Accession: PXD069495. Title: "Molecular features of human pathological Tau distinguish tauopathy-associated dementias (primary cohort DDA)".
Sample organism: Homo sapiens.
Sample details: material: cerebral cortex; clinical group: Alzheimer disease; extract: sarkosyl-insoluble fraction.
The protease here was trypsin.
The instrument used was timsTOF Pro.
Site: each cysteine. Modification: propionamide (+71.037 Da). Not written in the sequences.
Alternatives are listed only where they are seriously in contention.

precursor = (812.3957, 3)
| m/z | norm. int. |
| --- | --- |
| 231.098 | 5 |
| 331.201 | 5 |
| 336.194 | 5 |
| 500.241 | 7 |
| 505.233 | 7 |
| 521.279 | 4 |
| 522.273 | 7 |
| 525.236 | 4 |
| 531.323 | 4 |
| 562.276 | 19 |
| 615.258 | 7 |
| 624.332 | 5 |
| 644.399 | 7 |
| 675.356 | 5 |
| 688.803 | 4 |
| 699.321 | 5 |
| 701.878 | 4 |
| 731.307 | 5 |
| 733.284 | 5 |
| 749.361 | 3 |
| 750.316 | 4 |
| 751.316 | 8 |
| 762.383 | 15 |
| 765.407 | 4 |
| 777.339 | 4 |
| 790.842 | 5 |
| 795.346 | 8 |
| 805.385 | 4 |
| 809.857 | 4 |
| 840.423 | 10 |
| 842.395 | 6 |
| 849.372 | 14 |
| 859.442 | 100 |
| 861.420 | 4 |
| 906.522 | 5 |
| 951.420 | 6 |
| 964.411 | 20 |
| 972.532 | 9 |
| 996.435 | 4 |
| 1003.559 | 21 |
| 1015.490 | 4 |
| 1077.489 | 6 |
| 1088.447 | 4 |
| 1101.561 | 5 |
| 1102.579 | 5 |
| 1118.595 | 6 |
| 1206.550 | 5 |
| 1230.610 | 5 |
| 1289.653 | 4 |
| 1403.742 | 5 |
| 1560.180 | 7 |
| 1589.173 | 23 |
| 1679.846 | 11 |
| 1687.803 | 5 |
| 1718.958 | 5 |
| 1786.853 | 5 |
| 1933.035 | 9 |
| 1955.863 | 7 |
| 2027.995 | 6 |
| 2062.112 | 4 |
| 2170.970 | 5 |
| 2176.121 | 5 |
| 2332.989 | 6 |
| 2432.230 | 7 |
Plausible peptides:
1. VFEEMNVDLQEELPSLWNSR [confident, 99%]
PTMs: none
Theoretical neutral mass: 2434.1475 Da
Error: +7.3 ppm
Protein's organism: Homo sapiens
Residues whose order the peaks leave open: V1-E4, M5-N6, W17-R20
Peaks accounted for: 505.233 = b4, 562.276 = y4, 675.356 = y5, 733.284 = b6-NH3, 750.316 = b6, 762.383 = y6, 849.372 = b7, 859.442 = y7, 964.411 = b8, 972.532 = y8, 1077.489 = b9, 1101.561 = y9, 1230.610 = y10, 2170.970 = y18-H2O